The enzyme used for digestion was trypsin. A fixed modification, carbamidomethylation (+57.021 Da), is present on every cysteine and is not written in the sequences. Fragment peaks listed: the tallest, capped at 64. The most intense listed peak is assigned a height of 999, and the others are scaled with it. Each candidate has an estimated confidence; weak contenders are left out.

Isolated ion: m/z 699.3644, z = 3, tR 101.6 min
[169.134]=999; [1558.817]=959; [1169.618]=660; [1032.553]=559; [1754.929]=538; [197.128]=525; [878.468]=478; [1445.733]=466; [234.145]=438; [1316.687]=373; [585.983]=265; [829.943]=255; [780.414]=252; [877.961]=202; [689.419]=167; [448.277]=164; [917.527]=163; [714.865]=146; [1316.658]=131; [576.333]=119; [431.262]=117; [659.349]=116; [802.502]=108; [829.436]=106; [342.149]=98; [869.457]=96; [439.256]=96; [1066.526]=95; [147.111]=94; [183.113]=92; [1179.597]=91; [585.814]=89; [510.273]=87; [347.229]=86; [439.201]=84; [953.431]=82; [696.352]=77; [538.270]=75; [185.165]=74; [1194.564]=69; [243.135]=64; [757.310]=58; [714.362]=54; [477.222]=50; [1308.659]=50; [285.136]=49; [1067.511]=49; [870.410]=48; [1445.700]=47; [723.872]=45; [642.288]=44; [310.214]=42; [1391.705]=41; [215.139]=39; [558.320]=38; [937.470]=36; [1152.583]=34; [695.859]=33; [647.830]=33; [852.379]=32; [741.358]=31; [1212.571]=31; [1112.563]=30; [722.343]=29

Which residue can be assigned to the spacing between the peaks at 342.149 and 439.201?
The gap is 97.052, which matches proline (P), residue mass 97.053.

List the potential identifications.
(-17.03)-QVMPVIEFHDDLLQTISK
ID confidence: 99%

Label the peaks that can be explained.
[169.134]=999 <internal-PV-28>; [1558.817]=959 <y13>; [1169.618]=660 <y10>; [1032.553]=559 <y9>; [1754.929]=538 <y15>; [197.128]=525 <internal-PV>; [878.468]=478 <?>; [1445.733]=466 <y12>; [234.145]=438 <y2>; [1316.687]=373 <y11>; [585.983]=265 <?>; [829.943]=255 <?>; [780.414]=252 <?>; [877.961]=202 <y15^2+>; [689.419]=167 <y6>; [448.277]=164 <y4>; [917.527]=163 <y8>; [714.865]=146 <y12-17^2+>; [1316.658]=131 <?>; [576.333]=119 <y5>; [431.262]=117 <?>; [659.349]=116 <?>; [802.502]=108 <y7>; [829.436]=106 <y14^2+>; [342.149]=98 <b3>; [869.457]=96 <y15-17^2+>; [439.256]=96 <internal-PVIE>; [1066.526]=95 <?>; [147.111]=94 <y1>; [183.113]=92 <a2>; [1179.597]=91 <?>; [585.814]=89 <?>; [510.273]=87 <a5>; [347.229]=86 <y3>; [439.201]=84 <b4>; [953.431]=82 <?>; [696.352]=77 <?>; [538.270]=75 <b5>; [185.165]=74 <?>; [1194.564]=69 <?>; [243.135]=64 <internal-IE>; [757.310]=58 <?>; [714.362]=54 <y12-18^2+>; [477.222]=50 <?>; [1308.659]=50 <?>; [285.136]=49 <internal-FH>; [1067.511]=49 <?>; [870.410]=48 <?>; [1445.700]=47 <?>; [723.872]=45 <?>; [642.288]=44 <?>; [310.214]=42 <internal-PVI>; [1391.705]=41 <?>; [215.139]=39 <internal-TI>; [558.320]=38 <y5-18>; [937.470]=36 <?>; [1152.583]=34 <y10-17>; [695.859]=33 <?>; [647.830]=33 <?>; [852.379]=32 <?>; [741.358]=31 <?>; [1212.571]=31 <?>; [1112.563]=30 <?>; [722.343]=29 <?>

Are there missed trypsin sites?
The peptide contains none.

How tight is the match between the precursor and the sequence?
The calculated m/z comes out at 699.3626, for an error of +2.6 ppm.

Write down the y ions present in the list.
y1, y2, y3, y4, y5, y6, y7, y8, y9, y10, y11, y12, y13, y14 and y15.

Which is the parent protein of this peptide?
Uncharacterized protein (SMACR_02856, A0A8S8ZPR3), residues 370 to 387.